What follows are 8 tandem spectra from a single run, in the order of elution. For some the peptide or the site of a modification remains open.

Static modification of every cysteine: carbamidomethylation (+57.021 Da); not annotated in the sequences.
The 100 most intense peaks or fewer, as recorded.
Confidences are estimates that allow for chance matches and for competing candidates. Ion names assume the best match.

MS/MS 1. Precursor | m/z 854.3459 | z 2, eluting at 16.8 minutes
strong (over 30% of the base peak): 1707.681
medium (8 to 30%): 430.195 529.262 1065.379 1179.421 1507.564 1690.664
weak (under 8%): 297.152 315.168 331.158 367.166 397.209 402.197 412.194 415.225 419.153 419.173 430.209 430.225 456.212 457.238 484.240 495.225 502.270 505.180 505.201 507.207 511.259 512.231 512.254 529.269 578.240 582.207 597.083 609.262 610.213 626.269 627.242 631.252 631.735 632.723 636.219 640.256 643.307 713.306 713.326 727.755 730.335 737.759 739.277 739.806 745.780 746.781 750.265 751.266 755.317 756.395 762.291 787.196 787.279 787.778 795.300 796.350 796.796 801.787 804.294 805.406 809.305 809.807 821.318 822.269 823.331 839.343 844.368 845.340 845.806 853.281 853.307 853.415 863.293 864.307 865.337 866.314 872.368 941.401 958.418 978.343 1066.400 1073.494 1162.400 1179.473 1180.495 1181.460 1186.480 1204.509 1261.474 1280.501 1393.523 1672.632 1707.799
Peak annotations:
- 505.180: y3 +SY[Phospho]R
- 636.219: y4 +M
- 750.265: y5 +N
- 864.307: y6 +N
- 978.343: y7 +N
- 1065.379: y8 +S
- 1179.421: y9 +N
- 1393.523: y11 +DV
- 1507.564: y12 +N
- 315.168: b3 +TVN
- 430.195: b4 +D
- 529.262: b5 +V
- 643.307: b6 +N
- 730.335: b7 +S
- 844.368: b8 +N
- 958.418: b9 +N
- 1162.400: y9-NH3
- 1261.474: y10-NH3
- 745.780: y12-NH3^2
- 795.300: y13-NH3^2
- 297.152: b3-H2O
- 511.259: b5-H2O
- 512.231: b5-NH3
- 626.269: b6-NH3
- 713.306: b7-NH3
- 941.401: b9-NH3
- 1186.480: b11-NH3
- 402.197: a4
- 845.340: precursor-H2O^2
- 1707.681: precursor
Call: TVNDVNSNNNMSY[Phospho]R [very high]
Theoretical neutral mass: 1706.6720 Da; Bond coverage: 10 of 13

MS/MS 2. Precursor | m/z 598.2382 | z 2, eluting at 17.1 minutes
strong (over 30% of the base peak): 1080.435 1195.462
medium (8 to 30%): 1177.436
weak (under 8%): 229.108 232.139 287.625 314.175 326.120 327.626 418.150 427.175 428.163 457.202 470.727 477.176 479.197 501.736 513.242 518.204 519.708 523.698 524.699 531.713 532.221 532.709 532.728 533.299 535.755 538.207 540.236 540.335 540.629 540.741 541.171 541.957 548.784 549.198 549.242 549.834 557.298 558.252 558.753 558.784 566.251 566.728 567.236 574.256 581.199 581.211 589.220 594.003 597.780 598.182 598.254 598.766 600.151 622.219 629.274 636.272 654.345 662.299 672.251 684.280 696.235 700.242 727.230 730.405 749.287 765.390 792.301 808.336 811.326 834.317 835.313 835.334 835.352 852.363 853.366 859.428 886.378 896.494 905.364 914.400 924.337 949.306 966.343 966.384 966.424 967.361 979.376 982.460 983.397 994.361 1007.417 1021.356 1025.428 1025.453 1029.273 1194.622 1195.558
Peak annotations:
- 418.150: y2 +Y[Phospho]R
- 574.256: y3 +R
- 983.397: y6 +MYD
- 1080.435: y7 +P
- 622.219: b5
- 1021.356: b7 +RY[Phospho]
- 672.251: y4-NH3
- 834.317: y5-H2O
- 835.313: y5-NH3
- 966.343: y6-NH3
- 531.713: y7-H2O^2
- 326.120: b3-H2O
- 549.242: precursor-H3PO4^2
- 589.220: precursor-H2O^2
- 1195.462: precursor
Call: DPMYDRY[Phospho]R [high]
Theoretical neutral mass: 1194.4529 Da; Bond coverage: 5 of 7

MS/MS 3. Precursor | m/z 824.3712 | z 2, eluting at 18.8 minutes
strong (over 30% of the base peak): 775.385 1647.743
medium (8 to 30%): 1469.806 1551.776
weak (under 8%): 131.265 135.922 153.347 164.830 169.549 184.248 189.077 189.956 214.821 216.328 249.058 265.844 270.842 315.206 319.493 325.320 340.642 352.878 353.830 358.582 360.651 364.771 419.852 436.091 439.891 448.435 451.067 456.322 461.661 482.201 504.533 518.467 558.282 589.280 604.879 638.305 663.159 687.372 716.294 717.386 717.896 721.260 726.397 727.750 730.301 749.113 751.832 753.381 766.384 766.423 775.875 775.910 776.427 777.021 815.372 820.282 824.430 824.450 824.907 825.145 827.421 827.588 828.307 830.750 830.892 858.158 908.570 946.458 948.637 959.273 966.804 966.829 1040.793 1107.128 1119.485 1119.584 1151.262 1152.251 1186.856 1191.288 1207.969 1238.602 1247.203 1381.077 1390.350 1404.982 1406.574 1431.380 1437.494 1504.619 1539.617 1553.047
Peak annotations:
- 315.206: y3 +PAK
- 482.201: y4 +S[Phospho]
- 638.305: y5 +R
- 1406.574: y11
- 456.322: b4
- 775.385: precursor-H3PO4^2
- 815.372: precursor-H2O^2
- 1647.743: precursor
Call: KLITS[Phospho]EEERS[Phospho]PAK [low] or KLIT[Phospho]SEEERS[Phospho]PAK [low]

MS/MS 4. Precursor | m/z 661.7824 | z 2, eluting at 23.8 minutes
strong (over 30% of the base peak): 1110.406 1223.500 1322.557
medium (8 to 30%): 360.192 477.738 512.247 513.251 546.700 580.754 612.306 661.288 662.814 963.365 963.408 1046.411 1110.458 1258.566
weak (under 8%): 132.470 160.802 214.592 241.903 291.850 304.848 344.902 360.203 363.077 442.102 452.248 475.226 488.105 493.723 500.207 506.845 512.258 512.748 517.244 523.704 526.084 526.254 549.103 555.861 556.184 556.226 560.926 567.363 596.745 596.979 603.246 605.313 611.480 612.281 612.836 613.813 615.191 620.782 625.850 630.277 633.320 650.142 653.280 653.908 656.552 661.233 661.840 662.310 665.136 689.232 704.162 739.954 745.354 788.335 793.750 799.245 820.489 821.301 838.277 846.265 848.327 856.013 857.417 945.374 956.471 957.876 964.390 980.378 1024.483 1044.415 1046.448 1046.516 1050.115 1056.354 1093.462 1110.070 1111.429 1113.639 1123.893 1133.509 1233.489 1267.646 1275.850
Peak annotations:
- 605.313: y5
- 848.327: y6 +Y[Phospho]
- 963.365: y7 +D
- 1110.406: y8 +M[Oxidation]
- 1223.500: y9 +I
- 360.192: b3 +VIM[Oxidation]
- 475.226: b4 +D
- 945.374: y7-H2O
- 1046.411: y8-CH4SO
- 546.700: y8-H2O^2
- 603.246: y9-H2O^2
- 653.280: precursor-NH3^2
- 1322.557: precursor
- 488.105: internal-DY[Phospho]E
Call: VIM[Oxidation]DY[Phospho]ESLEK [very high]
Theoretical neutral mass: 1321.5513 Da; Bond coverage: 5 of 9

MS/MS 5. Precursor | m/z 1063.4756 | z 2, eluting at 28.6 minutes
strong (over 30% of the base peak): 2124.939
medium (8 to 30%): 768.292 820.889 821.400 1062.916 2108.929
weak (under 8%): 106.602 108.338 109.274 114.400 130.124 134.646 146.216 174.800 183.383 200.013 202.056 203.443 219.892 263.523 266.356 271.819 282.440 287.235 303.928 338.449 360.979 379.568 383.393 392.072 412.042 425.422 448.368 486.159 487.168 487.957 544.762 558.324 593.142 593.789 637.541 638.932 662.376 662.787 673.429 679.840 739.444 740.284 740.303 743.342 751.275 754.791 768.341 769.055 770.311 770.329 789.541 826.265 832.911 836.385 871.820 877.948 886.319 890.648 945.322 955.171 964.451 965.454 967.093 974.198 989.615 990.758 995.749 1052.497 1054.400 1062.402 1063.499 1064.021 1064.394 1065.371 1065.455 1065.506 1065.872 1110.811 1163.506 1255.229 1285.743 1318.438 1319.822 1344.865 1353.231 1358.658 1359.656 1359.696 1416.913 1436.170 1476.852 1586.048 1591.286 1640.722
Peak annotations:
- 836.385: y8
- 964.451: y9 +Q
- 1358.658: y13
- 679.840: y13^2
- 820.889: y16^2 +PGQ
- 486.159: b3 +EY[Phospho]I
- 768.292: b6 +PGQ
- 751.275: b6-NH3
- 740.303: a6
- 965.454: y9 isotope
- 1359.656: y13 isotope
Call: EY[Phospho]IPGQPPLSQSSDSSPTR [low]

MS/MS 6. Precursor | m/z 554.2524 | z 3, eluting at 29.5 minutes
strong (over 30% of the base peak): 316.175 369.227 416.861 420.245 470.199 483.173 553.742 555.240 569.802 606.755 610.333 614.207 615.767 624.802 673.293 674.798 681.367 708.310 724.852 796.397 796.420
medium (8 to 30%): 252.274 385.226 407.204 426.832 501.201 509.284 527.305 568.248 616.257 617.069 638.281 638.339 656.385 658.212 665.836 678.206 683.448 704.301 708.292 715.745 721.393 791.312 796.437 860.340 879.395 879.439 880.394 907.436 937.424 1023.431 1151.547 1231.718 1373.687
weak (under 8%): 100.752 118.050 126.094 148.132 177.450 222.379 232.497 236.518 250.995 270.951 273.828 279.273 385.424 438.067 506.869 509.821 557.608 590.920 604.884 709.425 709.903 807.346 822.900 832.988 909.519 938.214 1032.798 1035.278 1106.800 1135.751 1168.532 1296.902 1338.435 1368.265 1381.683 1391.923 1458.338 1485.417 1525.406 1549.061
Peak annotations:
- 369.227: y3 +PPR
- 708.310: y6 +TAS[Phospho]
- 1023.431: y9 +EDA
- 673.293: y12^2 +PPQ
- 316.175: b3 +MAL
- 638.339: b6 +PPQ
- 509.284: y5-H3PO4
- 610.333: y6-H3PO4
- 681.367: y7-H3PO4
- 796.397: y8-H3PO4
- 615.767: y11-H2O^2
- 616.257: y11-NH3^2
- 638.281: internal-PPQEDA
Call: MALPPQEDATAS[Phospho]PPR [high] or MALPPQEDAT[Phospho]ASPPR [very low]
Theoretical neutral mass: 1659.7328 Da; Bond coverage: 4 of 14

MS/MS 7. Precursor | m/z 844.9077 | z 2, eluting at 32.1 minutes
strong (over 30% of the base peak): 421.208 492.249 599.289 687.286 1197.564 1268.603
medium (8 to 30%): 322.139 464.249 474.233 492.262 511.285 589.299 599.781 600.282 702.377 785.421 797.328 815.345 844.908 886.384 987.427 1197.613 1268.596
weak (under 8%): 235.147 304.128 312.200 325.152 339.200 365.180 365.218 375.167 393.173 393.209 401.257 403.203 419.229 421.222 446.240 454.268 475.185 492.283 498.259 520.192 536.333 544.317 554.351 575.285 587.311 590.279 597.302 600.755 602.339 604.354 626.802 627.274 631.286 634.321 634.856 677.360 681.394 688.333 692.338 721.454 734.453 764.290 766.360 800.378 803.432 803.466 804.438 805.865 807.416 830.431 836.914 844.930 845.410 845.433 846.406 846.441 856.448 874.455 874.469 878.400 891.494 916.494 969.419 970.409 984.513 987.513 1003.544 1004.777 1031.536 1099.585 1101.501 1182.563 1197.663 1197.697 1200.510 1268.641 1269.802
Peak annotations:
- 687.286: y5
- 815.345: y6 +Q
- 886.384: y7 +A
- 987.427: y8 +T
- 1197.564: y10 +PL
- 599.289: y10^2
- 1268.603: y11 +A
- 322.139: b3 +ASY
- 421.208: b4 +V
- 492.249: b5 +A
- 589.299: b6 +P
- 702.377: b7 +L
- 803.432: b8 +T
- 874.469: b9 +A
- 1099.585: b11 +QP
- 797.328: y6-H2O
- 969.419: y8-H2O
- 970.409: y8-NH3
- 590.279: y10-H2O^2
- 800.378: y14-H2O^2
- 304.128: b3-H2O
- 403.203: b4-H2O
- 474.233: b5-H2O
- 785.421: b8-H2O
- 856.448: b9-H2O
- 984.513: b10-H2O
- 464.249: a5
- 844.908: precursor^2
- 511.285: internal-PLTAQ
- 845.410: precursor^2 isotope
Call: ASYVAPLTAQPATY[Phospho]R [very high]
Theoretical neutral mass: 1687.7971 Da; Bond coverage: 9 of 14

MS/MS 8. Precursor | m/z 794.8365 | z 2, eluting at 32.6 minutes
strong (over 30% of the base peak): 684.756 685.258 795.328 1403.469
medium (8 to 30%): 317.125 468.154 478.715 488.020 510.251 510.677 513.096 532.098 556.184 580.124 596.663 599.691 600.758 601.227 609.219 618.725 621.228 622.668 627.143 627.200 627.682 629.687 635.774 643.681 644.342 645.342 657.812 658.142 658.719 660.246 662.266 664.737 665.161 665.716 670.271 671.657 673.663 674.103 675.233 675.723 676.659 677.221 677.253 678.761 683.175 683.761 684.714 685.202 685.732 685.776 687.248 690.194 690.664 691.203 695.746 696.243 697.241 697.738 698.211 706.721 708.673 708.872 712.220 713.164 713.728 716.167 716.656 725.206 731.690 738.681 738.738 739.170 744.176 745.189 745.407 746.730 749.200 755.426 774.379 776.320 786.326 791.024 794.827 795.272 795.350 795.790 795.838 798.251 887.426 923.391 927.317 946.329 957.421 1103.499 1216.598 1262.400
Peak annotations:
- 644.342: y5
- 887.426: y7 +NE
- 1103.499: y9 +SE
- 1216.598: y10 +L
- 468.154: b3-H2O
- 927.317: b7-H2O
- 786.326: precursor-NH3^2
- 794.827: precursor^2
- 645.342: y5 isotope
Call: EY[Phospho]LSENEPWVDK [high]
Theoretical neutral mass: 1587.6494 Da; Bond coverage: 4 of 11

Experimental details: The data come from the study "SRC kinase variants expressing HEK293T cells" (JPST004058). Sampled organism(s): Homo sapiens. Conditions of this sample: strain: HEK293T; material: cell lysate; extract: TiO2 phosphopeptide enrichment. Protein cleavage by trypsin.